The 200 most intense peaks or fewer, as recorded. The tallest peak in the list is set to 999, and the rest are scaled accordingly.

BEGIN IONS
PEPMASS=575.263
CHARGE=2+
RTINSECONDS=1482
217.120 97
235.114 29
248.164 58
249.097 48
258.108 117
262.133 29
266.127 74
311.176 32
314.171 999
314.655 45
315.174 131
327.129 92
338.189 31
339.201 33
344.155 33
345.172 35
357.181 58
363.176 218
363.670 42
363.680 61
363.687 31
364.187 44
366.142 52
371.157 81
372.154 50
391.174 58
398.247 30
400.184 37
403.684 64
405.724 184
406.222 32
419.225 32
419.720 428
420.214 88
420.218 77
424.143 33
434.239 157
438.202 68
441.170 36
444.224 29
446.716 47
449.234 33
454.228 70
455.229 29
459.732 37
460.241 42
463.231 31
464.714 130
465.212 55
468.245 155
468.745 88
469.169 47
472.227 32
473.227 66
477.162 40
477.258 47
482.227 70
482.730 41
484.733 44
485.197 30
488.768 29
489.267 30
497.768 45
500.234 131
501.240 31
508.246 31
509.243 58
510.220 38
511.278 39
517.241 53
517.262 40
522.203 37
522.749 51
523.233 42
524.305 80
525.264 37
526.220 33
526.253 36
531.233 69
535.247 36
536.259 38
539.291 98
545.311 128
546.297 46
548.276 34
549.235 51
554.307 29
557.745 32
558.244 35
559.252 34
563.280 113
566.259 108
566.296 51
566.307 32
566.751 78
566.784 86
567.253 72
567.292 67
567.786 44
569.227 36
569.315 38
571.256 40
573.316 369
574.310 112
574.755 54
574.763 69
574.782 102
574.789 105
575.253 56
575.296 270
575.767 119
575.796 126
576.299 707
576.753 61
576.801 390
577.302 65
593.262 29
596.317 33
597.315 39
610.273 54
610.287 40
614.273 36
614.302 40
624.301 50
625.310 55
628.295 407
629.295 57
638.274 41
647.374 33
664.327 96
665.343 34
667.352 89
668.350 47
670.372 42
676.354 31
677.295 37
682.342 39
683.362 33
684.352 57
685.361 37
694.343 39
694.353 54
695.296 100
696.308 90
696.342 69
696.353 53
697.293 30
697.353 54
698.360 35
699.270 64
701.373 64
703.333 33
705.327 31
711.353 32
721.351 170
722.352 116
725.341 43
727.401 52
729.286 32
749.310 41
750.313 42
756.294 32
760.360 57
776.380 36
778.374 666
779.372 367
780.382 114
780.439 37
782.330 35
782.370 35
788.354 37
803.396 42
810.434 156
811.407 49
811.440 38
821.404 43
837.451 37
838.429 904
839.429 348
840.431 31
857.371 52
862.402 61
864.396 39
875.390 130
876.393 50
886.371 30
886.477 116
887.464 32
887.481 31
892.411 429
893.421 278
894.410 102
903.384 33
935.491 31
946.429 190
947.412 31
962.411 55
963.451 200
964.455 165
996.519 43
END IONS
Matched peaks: 248.164 y2 +TK, 434.239 y3 +W, 563.280 y4 +E, 664.327 y5 +T, 721.351 y6 +G, 778.374 y7 +G, 892.411 y8 +N, 446.716 y8^2+, 963.451 y9 +A, 482.227 y9^2+, 258.108 b3 +DAA, 372.154 b4 +N, 703.333 y6-H2O, 760.360 y7-H2O, 875.390 y8-NH3, 438.202 y8-NH3^2+, 946.429 y9-NH3, 473.227 y9-H2O^2+, 509.243 y10-NH3^2+, 469.169 b6-NH3, 569.227 b7-H2O, 699.270 b8-NH3, 344.155 a4, 566.259 p-H2O^2+, 566.751 p-NH3^2+, 482.730 y9^2+ isotope, 567.253 p-NH3^2+ isotope, 722.352 y6 isotope, 779.372 y7 isotope, 780.382 y7 2nd isotope, 876.393 y8-NH3 isotope, 893.421 y8 isotope, 964.455 y9 isotope
Candidate: DAANGGTEWTK
Certainty: 0.99
Molecular formula: C48H72N14O19
Theoretical neutral mass: 1148.5098 Da
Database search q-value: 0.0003
Neutral mass: 1148.511 Da

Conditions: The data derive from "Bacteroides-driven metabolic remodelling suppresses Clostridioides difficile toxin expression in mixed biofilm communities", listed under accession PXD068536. Source organism: Phocaeicola dorei CL02T00C15. Conditions of this sample: strain: CL02T00C15; medium: SAB+ broth. Digestion enzyme: trypsin. Source instrument: timsTOF Pro.